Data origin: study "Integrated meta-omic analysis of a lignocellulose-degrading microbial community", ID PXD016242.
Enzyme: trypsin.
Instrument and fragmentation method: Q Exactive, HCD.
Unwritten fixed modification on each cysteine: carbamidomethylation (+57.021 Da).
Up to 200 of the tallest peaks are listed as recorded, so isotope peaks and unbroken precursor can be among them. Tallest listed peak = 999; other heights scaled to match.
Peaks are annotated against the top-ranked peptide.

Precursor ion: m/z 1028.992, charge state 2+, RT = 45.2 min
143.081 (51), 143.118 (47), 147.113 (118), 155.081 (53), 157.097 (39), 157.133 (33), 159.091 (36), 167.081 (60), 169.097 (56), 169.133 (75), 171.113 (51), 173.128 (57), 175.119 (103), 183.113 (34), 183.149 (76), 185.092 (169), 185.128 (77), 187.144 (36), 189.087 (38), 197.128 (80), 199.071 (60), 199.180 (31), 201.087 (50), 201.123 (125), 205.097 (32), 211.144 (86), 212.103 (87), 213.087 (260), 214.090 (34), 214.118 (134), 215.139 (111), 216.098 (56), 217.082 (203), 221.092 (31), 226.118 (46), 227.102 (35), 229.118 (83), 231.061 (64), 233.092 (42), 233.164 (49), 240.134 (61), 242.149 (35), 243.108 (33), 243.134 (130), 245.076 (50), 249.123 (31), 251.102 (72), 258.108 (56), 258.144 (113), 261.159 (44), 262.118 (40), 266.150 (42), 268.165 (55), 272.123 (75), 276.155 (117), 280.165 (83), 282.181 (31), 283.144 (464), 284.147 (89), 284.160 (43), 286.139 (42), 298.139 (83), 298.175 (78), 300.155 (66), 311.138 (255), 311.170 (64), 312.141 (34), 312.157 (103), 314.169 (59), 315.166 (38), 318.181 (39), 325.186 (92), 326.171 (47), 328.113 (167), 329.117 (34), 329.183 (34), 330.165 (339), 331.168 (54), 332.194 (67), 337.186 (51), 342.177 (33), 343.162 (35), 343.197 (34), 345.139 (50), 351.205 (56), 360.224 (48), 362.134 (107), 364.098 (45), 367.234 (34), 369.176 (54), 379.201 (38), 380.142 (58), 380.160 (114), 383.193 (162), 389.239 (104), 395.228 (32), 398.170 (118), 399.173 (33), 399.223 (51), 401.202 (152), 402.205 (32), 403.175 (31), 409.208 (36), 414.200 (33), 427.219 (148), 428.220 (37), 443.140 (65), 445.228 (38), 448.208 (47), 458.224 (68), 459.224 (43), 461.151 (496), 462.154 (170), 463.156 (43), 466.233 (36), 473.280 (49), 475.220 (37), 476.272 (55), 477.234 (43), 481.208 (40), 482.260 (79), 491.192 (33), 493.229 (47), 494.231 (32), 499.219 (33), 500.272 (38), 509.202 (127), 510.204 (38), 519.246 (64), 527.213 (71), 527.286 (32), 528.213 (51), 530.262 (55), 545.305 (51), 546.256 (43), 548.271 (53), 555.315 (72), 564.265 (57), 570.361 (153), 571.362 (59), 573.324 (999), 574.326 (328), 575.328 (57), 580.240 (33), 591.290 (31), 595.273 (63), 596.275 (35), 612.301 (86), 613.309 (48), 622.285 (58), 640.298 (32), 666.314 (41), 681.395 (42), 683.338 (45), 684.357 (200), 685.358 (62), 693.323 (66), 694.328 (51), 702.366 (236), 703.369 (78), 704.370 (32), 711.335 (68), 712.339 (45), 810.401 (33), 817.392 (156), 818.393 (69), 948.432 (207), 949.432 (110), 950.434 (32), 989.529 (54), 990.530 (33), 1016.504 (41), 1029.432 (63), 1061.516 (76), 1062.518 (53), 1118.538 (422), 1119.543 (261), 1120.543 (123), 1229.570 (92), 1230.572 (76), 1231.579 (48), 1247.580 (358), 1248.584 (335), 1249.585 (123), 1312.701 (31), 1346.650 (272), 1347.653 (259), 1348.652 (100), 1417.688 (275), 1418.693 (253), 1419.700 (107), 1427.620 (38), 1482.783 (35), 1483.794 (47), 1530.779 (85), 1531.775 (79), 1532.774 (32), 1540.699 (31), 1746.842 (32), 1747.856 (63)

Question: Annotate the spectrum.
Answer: int AV-CO at 143.12, y1 at 147.11, int PS-CO at 157.10, int LA-CO at 157.13, int PS-H2O at 167.08, int AV at 171.11, int SL-CO at 173.13, int SL-H2O at 183.11, int PS at 185.09, int LA at 185.13, int SE-CO at 189.09, int SE-H2O at 199.07, int SL at 201.12, int EL-CO at 215.14, int SE at 217.08, int EP at 227.10, int VE at 229.12, int YS-H2O at 233.09, int EL at 243.13, int DE at 245.08, int YS at 251.10, y2-H2O at 258.14, y2 at 276.16, int PSL-H2O at 280.17, a2 at 283.14, a2 13C at 284.15, int VEG at 286.14, int PSL at 298.18, int AVE at 300.16, b2 at 311.14, b2 13C at 312.14, int SEL-H2O at 312.16, int ELA at 314.17, int SEL at 330.17, int SEL 13C at 331.17, int YSE-H2O at 362.13, int YSE at 380.14, b3-H2O at 380.16, y3 at 389.24, b3 at 398.17, b3 13C at 399.17, int VEGL at 399.22, int SELA at 401.20, int SELA 13C at 402.21, int EPSL at 427.22, int EPSL 13C at 428.22, y4 at 476.27, int YSEL at 493.23, int YSEL 13C at 494.23, a4 at 499.22, b4-H2O at 509.20, b4-H2O 13C at 510.20, b4 at 527.21, b4 13C at 528.21, y5-H2O at 555.32, y5 at 573.32, y5 13C at 574.33, y5 13C2 at 575.33, a5 at 612.30, a5 13C at 613.31, b5-H2O at 622.29, b5 at 640.30, a6 at 683.34, y6-H2O at 684.36, y6-H2O 13C at 685.36, b6-H2O at 693.32, b6-H2O 13C at 694.33, y6 at 702.37, y6 13C at 703.37, y6 13C2 at 704.37, b6 at 711.34, b6 13C at 712.34, b7 at 810.40, y7 at 817.39, y7 13C at 818.39, y8 at 948.43, y8 13C at 949.43, y8 13C2 at 950.43, y9 at 1061.52, y9 13C at 1062.52, y10 at 1118.54, y10 13C at 1119.54, y10 13C2 at 1120.54, y11-H2O at 1229.57, y11-H2O 13C at 1230.57, y11-H2O 13C2 at 1231.58, y11 at 1247.58, y11 13C at 1248.58, y11 13C2 at 1249.59, y12 at 1346.65, y12 13C at 1347.65, y12 13C2 at 1348.65, y13 at 1417.69, y13 13C at 1418.69, y13 13C2 at 1419.70, y14 at 1530.78, y14 13C at 1531.78, y14 13C2 at 1532.77, y16 at 1746.84, y16 13C at 1747.86

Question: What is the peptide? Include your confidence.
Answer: FYSELAVEGLMDEPSLEK
Conf.: 99%
Lower-ranked matches: none